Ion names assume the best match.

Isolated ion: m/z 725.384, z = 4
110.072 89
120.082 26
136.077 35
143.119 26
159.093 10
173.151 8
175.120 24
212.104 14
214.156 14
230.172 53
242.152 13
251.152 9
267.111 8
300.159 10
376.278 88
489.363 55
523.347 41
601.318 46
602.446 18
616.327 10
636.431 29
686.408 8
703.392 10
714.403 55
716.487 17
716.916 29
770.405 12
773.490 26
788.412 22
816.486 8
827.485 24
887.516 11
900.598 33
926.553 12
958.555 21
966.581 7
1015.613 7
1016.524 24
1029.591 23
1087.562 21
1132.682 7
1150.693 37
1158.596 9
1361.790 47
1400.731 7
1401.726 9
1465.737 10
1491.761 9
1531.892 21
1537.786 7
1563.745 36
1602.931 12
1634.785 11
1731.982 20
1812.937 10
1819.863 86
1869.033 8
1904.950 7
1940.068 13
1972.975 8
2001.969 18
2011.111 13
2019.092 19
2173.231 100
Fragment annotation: y1 376.278, b15 1819.863, y2 489.363, b5 714.403, cleaved tag 230.172, b4 601.318, b12 1563.745, imm Y 136.077, b6 827.485, y3 602.446, b17-H2O 2001.969, y4 716.487, b7 926.553, b13 1634.785, y14 1812.937, a5 686.408, y15 1972.975, y6 966.581
Proposed sequence: (+229.16)-GEANLLVC(+57.02)PNIDAANISYNLLK(+229.16) plus a calcium ion in place of two protons (+37.947 Da), site not determined
Conf.: 90%
From protein: Malic enzyme (NAD-binding) (maeA, Q0K6Z3) | Residues: 706-727

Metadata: The sample is from Cupriavidus necator H16. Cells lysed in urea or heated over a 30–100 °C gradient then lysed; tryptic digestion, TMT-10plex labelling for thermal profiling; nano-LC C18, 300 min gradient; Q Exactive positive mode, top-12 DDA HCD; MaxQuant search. Experimental condition: strain: H16; material: cells. The proteins had been digested by trypsin. The mass spectrometer used for acquisition was Q Exactive. Note that fragments of known charge are reported as if singly charged.